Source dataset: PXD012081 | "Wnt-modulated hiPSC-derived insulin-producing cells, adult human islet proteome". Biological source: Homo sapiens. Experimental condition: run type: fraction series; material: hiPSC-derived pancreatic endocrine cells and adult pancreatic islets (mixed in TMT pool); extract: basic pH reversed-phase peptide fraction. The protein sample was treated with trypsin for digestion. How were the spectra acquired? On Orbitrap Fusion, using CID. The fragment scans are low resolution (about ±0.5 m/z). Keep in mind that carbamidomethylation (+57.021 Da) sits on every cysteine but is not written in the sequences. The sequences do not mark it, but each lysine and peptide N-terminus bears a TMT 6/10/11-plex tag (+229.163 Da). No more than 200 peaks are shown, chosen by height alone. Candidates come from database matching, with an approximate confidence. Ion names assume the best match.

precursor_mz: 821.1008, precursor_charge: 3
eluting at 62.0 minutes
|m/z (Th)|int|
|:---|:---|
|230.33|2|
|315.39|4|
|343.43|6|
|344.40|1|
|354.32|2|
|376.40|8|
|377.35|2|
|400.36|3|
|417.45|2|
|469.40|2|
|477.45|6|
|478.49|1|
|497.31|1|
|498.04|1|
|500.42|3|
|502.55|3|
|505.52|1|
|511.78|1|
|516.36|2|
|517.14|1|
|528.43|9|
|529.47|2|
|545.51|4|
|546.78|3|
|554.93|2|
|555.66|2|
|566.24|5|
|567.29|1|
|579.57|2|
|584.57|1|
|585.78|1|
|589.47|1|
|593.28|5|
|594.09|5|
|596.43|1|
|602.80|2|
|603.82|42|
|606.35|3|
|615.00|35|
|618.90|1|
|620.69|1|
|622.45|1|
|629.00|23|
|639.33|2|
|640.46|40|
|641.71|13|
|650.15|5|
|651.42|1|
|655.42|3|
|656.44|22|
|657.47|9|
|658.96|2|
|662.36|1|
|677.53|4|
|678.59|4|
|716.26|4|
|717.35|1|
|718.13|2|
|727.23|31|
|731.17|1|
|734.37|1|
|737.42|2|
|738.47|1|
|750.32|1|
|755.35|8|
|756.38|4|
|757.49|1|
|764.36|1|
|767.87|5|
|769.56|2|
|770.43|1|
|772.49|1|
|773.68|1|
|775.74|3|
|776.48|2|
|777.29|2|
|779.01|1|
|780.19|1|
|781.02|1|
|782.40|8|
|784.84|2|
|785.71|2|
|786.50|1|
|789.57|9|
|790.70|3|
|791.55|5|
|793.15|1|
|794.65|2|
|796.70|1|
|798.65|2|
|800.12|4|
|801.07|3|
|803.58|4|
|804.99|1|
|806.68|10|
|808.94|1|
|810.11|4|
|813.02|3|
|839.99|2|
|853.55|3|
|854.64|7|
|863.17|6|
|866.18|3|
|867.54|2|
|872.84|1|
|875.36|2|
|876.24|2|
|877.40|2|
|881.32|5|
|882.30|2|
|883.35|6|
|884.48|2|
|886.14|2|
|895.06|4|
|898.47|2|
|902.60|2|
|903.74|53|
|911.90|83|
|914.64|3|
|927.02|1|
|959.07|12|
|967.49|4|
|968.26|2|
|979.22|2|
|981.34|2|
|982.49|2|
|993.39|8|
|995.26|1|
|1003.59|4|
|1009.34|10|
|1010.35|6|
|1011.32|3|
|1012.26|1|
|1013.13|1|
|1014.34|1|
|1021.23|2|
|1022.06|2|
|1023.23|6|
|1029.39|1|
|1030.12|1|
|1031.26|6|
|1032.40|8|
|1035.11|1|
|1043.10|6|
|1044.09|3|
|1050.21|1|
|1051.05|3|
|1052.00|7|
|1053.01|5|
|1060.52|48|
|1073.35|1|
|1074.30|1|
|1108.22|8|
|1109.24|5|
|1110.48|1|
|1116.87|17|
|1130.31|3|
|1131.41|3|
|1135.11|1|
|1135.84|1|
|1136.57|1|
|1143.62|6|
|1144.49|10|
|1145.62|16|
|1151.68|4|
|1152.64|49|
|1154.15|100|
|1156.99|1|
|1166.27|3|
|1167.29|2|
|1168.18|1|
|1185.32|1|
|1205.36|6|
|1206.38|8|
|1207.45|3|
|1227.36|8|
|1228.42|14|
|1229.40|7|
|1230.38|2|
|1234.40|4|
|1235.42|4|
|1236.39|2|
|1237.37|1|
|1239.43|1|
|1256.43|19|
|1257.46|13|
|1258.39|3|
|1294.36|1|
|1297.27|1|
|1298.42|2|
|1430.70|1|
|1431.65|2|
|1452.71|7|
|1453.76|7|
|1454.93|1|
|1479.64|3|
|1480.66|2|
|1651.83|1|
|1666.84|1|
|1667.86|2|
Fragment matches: no assignments
Candidate peptides: no confident match
Neutral mass: 2460.281 Da